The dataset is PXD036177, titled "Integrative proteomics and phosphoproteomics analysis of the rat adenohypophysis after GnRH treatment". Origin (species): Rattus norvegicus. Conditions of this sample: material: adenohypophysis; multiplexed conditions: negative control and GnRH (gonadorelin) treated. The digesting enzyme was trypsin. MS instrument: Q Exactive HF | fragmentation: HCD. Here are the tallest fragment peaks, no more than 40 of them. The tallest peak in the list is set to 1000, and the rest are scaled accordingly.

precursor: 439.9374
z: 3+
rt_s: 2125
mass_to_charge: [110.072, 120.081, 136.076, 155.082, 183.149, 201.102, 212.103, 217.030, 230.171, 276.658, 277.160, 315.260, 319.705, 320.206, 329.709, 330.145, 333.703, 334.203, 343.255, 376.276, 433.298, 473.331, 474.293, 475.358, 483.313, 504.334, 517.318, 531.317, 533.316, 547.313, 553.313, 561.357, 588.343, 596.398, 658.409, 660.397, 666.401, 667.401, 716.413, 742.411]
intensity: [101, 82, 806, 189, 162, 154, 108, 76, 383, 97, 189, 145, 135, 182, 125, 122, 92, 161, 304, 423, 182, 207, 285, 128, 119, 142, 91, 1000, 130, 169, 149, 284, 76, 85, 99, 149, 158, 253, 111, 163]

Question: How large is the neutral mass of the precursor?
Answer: A neutral mass of 1316.790 Da follows from (m/z − 1.00728) × 3.

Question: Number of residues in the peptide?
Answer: 9 amino acid residues.

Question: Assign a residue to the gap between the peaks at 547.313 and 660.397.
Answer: That is a gap of 113.084, so it matches leucine or isoleucine (L/I) (residue mass 113.084).

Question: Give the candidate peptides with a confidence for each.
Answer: [+229.1629]-M[+15.9949]IGLPGAGK[+229.1629] (high, 98%)

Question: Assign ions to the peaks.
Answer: 230.171 -> intact tag, 329.709 -> y5 2+, 376.276 -> y1, 433.298 -> y2, 483.313 -> b3-CH4SO, 504.334 -> y3, 547.313 -> b3, 561.357 -> y4, 596.398 -> b4-CH4SO, 658.409 -> y5, 660.397 -> b4